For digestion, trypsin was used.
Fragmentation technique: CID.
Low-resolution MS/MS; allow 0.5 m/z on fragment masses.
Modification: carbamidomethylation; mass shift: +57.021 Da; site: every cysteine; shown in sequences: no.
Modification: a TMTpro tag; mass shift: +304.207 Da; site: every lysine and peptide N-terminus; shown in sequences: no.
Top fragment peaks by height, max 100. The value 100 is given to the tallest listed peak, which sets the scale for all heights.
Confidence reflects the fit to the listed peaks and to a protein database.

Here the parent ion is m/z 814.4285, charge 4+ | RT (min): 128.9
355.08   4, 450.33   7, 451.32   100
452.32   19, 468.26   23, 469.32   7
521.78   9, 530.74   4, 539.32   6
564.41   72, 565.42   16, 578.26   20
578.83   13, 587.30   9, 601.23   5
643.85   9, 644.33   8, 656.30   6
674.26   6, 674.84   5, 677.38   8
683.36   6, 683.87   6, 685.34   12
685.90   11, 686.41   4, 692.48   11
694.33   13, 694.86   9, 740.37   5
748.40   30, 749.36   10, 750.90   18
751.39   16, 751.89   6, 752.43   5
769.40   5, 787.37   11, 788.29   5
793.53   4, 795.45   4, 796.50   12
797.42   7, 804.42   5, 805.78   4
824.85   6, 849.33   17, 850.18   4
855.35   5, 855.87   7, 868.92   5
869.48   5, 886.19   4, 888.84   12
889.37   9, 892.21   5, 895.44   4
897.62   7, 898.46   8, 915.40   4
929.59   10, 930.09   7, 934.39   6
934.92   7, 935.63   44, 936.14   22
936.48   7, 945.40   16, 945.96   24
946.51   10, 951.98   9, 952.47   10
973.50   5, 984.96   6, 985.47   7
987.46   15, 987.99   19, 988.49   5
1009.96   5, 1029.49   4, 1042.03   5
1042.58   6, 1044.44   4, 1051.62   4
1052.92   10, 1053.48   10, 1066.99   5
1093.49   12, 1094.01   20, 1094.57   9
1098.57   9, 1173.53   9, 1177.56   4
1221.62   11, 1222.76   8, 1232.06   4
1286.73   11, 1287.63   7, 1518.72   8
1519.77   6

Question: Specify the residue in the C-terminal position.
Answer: That is lysine (K).

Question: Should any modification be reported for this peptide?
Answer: No modifications to list.

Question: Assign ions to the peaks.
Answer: [(451.32, "y1"), (452.32, "y1+i"), (564.41, "y2"), (565.42, "y2+i"), (677.38, "b4"), (692.48, "y3"), (748.40, "b5"), (749.36, "b5+i"), (750.90, "b12-H2O^2"), (793.53, "y4"), (868.92, "y12^2"), (888.84, "b14^2"), (945.96, "b15^2"), (973.50, "b7"), (984.96, "y14^2"), (1042.58, "b8-H2O"), (1051.62, "y6"), (1053.48, "b17^2"), (1098.57, "y16^2"), (1173.53, "b9"), (1286.73, "b10"), (1287.63, "b10+i"), (1518.72, "b12"), (1519.77, "b12+i")]

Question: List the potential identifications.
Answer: GEGEAPQSLLTMEEIQSVEETQIK
How sure: secure, 99%

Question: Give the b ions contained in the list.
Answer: b4, b5, b7, b9, b10, b12, b14, b15 and b17.